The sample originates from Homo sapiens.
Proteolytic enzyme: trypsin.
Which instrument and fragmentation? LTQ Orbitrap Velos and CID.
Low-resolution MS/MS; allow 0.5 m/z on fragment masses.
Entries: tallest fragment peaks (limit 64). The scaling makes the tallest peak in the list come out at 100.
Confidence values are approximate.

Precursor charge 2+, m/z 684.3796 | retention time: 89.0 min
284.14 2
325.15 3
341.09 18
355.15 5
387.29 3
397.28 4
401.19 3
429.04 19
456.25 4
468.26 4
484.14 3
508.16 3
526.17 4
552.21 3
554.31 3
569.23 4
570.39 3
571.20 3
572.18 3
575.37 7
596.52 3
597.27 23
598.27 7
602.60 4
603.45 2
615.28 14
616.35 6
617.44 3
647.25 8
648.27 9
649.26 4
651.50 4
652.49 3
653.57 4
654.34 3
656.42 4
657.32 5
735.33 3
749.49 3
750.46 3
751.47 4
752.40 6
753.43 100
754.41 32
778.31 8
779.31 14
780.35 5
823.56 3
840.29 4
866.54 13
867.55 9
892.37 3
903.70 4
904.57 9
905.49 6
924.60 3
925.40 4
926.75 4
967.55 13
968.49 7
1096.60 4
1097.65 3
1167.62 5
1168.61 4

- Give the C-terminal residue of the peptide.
  K, lysine.

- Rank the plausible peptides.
    AEAETLPSLSITK[+8.0142] - firm

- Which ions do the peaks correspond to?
    401.19 b4
  456.25 y4
  484.14 b5-H2O
  597.27 b6-H2O
  598.27 b6-H2O iso1
  615.28 b6
  616.35 b6 iso1
  656.42 y6
  735.33 y7-H2O
  753.43 y7
  754.41 y7 iso1
  866.54 y8
  867.55 y8 iso1
  967.55 y9
  968.49 y9 iso1
  1096.60 y10
  1097.65 y10 iso1
  1167.62 y11
  1168.61 y11 iso1

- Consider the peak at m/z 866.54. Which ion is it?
  m/z 866.54 is due to y8, that is, the last 8 residues (LPSLSITK), charge 1+.